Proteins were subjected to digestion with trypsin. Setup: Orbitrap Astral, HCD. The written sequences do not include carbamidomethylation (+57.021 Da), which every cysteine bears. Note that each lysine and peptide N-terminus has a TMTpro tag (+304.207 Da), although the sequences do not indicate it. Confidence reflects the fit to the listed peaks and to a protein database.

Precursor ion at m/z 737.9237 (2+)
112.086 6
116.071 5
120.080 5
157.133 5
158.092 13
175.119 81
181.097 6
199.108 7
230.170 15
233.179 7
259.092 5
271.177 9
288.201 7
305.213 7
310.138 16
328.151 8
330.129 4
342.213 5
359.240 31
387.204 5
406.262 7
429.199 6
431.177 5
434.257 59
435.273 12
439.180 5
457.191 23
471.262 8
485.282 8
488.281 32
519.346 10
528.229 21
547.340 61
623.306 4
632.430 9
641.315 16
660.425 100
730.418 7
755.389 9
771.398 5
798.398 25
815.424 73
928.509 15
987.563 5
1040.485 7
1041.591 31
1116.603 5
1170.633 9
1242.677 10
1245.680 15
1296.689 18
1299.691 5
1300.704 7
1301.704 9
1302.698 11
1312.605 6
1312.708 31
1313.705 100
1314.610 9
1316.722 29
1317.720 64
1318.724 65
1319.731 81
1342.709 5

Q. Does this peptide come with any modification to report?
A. No.

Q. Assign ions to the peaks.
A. 660.43 = b3; 175.12 = y1; 815.42 = y7; 547.34 = b2; 434.26 = b1; 488.28 = y4; 1041.59 = y9; 359.24 = y3; 798.40 = y7-NH3; 457.19 = int PTEE; 528.23 = int PTEEA; 310.14 = int PTE-H2O; 641.32 = int PTEEAL; 928.51 = y8; 158.09 = y1-NH3; 519.35 = a2; 271.18 = y2-NH3; 632.43 = a3; 328.15 = int PTE; 288.20 = y2; 199.11 = int PT; 406.26 = a1; 305.21 = tag ion; 112.09 = Imm-R-NH3; 181.10 = int PT-H2O; 259.09 = int EE; 431.18 = int TEEA; 342.21 = y3-NH3; 1116.60 = b7; 987.56 = b6; 330.13 = int EEA

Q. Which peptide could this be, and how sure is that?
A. ELIPTEEALR
Reliability: 0.99